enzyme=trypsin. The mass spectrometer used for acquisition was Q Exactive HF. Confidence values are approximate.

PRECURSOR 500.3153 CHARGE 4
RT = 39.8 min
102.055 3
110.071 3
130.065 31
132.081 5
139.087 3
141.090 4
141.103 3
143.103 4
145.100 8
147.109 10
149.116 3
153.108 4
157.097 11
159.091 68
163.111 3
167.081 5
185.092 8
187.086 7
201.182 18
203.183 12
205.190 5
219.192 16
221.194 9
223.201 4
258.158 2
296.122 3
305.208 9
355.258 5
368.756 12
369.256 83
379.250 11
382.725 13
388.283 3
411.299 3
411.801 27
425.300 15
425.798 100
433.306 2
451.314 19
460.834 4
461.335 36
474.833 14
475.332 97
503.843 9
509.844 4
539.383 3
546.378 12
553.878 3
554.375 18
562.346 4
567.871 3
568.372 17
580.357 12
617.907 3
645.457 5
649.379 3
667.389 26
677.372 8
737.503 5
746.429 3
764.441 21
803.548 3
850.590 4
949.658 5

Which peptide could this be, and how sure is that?
(itraq8)-K(itraq8)LVWVPSEK(itraq8)
Match confidence: confident
Lower-ranked matches: none close

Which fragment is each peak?
425.80 is b2^2; 475.33 is b3^2; 369.26 is b1^2; 159.09 is W immonium; 667.39 is y3; 764.44 is y4; 451.31 is y1; 568.37 is b4^2; 382.73 is y4^2; 580.36 is y2; 157.10 is int. PS-CO; 305.21 is intact tag; 185.09 is int. PS; 167.08 is int. PS-H2O; 737.50 is b1; 949.66 is b3; 562.35 is y2-H2O; 850.59 is b2; 617.91 is b5^2; 102.06 is E immonium; 649.38 is y3-H2O; 746.43 is y4-H2O; 433.31 is y1-H2O

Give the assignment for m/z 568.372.
You are looking at b4^2 at m/z 568.372, which corresponds to the first 4 residues (KLVW), charge 2+.